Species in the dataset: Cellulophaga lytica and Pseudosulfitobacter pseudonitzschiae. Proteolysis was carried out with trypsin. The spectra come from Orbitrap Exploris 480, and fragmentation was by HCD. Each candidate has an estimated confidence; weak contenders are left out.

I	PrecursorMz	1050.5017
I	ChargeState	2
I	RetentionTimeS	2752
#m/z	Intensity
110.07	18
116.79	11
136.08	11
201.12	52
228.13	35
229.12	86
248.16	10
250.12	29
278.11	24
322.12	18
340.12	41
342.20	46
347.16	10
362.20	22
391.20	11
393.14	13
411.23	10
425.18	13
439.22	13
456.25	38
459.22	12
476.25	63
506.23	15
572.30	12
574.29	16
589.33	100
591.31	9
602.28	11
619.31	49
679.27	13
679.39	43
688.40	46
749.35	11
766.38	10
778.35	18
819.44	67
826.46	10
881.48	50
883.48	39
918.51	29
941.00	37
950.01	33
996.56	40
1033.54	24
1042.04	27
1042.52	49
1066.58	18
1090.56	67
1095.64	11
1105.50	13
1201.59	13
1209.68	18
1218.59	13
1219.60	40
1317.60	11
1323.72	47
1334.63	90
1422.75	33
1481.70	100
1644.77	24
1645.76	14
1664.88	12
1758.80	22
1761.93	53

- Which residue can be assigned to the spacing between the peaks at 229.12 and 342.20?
  Measured gap 113.08 versus residue mass 113.08: a match to leucine or isoleucine (L/I).

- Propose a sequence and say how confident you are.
  DLINYFDEGDVMVLNNTK
Conf.: very strong

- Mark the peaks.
  y2: 248.16
y3: 362.20
y4: 476.25
y5: 589.33
y6: 688.40
y7: 819.44
y8: 918.51
y9: 1033.54
y10: 1090.56
y11: 1219.60
y12: 1334.63
y13: 1481.70
y14: 1644.77
y15: 1758.80
b2: 229.12
b3: 342.20
b4: 456.25
b5: 619.31
b6: 766.38
y4-NH3: 459.22
y5-NH3: 572.30
y11-H2O: 1201.59
y12-NH3: 1317.60
b4-NH3: 439.22
b5-NH3: 602.28
b6-NH3: 749.35
a2: 201.12
a5: 591.31
IN internal: 228.13
NY-CO internal: 250.12
NY internal: 278.11
INY internal: 391.20
NYF internal: 425.18
immonium Y: 136.08
Apparently also in the isolation window: SDHPNQVNNVLGFPFIFR/2 at m/z 1051.04, with y5 679.39, b7 778.35, y6 826.46, y7 883.48, y8 996.56, y9 1095.64, b10 1105.50, y10 1209.68, b11 1218.59, y11 1323.72